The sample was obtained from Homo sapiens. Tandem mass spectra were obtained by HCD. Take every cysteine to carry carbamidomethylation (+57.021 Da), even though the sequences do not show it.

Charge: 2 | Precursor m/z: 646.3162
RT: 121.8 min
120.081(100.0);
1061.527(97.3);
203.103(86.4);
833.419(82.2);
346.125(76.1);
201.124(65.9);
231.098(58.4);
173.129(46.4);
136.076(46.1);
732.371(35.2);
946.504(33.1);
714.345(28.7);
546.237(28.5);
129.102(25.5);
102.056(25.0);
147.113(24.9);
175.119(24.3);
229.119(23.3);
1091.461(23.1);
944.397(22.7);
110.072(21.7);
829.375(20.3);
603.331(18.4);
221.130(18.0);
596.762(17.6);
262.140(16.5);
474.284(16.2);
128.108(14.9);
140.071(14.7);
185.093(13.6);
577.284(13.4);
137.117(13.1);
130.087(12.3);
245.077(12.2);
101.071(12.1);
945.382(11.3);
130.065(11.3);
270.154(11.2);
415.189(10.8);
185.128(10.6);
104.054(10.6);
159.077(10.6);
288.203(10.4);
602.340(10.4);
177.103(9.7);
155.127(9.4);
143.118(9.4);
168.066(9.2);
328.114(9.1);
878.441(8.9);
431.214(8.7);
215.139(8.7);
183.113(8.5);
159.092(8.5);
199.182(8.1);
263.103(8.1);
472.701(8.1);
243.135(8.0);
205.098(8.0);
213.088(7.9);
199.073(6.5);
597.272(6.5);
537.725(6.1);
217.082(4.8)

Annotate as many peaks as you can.
102.06 -> imm(E) | 159.09 -> imm(W) | 175.12 -> y1 | 201.12 -> internal-DL-CO | 203.10 -> a2 | 213.09 -> b2-H2O | 215.14 -> internal-LT | 217.08 -> internal-ED-CO | 229.12 -> internal-DL | 231.10 -> b2 | 245.08 -> internal-ED | 288.20 -> y2 | 328.11 -> b3-H2O | 346.13 -> b3 | 474.28 -> y3 | 603.33 -> y4 | 732.37 -> y5 | 833.42 -> y6 | 946.50 -> y7 | 1061.53 -> y8

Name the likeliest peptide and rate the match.
#1 TEDLTEEWLR | almost certain

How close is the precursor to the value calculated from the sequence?
The theoretical m/z is 646.3119, which gives an error of +6.7 ppm.

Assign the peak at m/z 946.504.
At m/z 946.504: y7, corresponding to the last 7 residues (LTEEWLR), charge 1+.

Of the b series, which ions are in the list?
b2 and b3.